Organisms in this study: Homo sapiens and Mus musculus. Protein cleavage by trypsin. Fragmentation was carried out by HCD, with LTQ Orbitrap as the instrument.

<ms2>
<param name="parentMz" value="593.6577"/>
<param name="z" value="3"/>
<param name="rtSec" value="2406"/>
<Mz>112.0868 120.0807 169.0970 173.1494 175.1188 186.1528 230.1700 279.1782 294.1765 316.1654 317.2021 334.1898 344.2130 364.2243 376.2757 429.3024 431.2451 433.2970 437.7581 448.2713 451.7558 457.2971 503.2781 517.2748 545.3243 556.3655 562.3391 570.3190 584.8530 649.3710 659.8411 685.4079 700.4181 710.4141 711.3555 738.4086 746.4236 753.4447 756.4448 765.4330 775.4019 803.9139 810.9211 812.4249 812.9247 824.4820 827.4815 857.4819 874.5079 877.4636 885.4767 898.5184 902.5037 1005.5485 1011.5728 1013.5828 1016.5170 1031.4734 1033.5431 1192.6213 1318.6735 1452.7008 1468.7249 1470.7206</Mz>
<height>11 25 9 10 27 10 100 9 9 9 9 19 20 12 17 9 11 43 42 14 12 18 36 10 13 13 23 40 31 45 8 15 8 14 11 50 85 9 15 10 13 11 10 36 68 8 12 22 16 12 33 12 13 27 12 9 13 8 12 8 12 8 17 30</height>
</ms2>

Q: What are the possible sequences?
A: [+229.1629]-SNRPAFMPSEGK[+229.1629] (secure, 99%)

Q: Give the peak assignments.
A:
112.0868	immonium R-NH3
120.0807	immonium F
230.1700	intact tag
294.1765	b3++
316.1654	internal PAF
317.2021	b1
334.1898	b4-NH3++
376.2757	y1
431.2451	b2
433.2970	y2
451.7558	b6++
517.2748	b7++
562.3391	y3
570.3190	b3-NH3
649.3710	y4
738.4086	b5-NH3
746.4236	y5
874.5079	a6
877.4636	y6
885.4767	b6-NH3
902.5037	b6
1005.5485	a7
1016.5170	b7-NH3
1033.5431	b7
1192.6213	y9

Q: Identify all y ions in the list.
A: y1, y2, y3, y4, y5, y6 and y9.